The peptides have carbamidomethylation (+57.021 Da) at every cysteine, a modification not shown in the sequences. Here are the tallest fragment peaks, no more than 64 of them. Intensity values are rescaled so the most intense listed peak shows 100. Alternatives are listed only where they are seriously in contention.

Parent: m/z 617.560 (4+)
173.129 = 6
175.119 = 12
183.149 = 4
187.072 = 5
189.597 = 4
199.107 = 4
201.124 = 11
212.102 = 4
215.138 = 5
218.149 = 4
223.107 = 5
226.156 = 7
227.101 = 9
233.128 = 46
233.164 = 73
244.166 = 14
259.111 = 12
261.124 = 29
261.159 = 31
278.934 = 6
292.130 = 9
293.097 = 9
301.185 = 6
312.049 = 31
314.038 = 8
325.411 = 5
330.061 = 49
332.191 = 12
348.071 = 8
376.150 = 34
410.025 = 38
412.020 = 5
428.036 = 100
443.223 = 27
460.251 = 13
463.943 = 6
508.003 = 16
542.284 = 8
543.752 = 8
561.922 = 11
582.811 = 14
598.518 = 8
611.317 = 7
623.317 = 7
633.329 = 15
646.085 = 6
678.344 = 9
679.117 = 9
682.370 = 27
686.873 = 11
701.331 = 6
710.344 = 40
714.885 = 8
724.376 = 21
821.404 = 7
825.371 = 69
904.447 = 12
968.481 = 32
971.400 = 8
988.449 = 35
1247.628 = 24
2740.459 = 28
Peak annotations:
y2-NH3	201.124
y2	218.149
a2	233.164
b2	261.159
y3	332.191
int(PYD)	376.150
y4-NH3	443.223
y4	460.251
int(PEITT)	542.284
b10-H2O 2+	582.811
y5	623.317
b11-H2O 2+	633.329
y6	710.344
b6-H2O	724.376
y7	825.371
b8	968.481
y8-NH3	971.400
Shortlist:
* FITDKHPEITTVPYDSYQNAK - 0.90
Modifications: none
Chemical formula: C112H167N27O36
Monoisotopic mass: 2466.2067 Da
Explained intensity: 38%
Cleavages seen: 8 of 20

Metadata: The protease used was trypsin.